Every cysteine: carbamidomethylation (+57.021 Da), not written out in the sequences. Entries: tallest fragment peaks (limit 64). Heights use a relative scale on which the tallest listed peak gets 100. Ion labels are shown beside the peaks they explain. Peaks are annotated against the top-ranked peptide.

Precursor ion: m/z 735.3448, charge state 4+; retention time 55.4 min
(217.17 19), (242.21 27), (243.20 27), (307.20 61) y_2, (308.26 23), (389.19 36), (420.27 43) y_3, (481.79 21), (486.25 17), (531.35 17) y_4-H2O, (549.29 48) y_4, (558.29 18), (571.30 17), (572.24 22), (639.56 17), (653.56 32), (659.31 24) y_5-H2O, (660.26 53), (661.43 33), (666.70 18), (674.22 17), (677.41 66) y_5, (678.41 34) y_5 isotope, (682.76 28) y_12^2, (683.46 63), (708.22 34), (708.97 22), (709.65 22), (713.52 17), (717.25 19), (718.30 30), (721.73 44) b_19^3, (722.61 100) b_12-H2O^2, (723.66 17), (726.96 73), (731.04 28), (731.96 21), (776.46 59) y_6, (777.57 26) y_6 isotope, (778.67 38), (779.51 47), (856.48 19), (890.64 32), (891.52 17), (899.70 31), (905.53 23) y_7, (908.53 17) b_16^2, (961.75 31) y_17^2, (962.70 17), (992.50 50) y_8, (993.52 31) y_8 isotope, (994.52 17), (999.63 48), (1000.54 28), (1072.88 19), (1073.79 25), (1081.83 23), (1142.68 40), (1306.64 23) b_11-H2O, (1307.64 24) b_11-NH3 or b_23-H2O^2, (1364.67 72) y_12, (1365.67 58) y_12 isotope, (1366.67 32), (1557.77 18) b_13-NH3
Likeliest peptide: QN(+0.98)YLAEHCPPLHIPGSMSEVQELCK
Confidence: 0.35
Alternative assignments: QNYLAEHCPPLHIPGSMSEVQELCK picked at isotope +1 - 0.20; Q(+0.98)NYLAEHCPPLHIPGSMSEVQELCK - 0.10

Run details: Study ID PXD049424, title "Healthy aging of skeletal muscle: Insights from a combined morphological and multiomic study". Sampled organism(s): Homo sapiens. Experimental condition: material: skeletal muscle biopsy; clinical group: healthy (no neuromuscular disorder); extract: whole tissue protein lysate, tryptic digest. The sample was digested using trypsin. Mass spectrometer: Orbitrap Fusion Lumos. Fragmentation method: HCD. Fragment masses are of low resolution, good to about 0.5 m/z.